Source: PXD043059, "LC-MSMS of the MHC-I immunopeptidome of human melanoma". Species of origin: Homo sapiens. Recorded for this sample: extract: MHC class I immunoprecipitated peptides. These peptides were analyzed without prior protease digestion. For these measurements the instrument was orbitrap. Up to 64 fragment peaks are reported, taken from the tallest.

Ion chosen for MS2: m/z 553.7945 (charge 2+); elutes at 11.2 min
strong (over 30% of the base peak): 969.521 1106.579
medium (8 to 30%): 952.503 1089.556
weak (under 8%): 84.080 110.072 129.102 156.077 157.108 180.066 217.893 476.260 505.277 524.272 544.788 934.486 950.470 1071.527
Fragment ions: 156.077 (y1 +H), 950.470 (y9), 476.260 (b9(2+)), 934.486 (b9-NH3), 544.788 (parent-H2O(2+)), 1106.579 (parent), 110.072 (H immonium)
Proposed peptides:
1. RPRPGQATSH: weak
Measured neutral mass: 1105.574 Da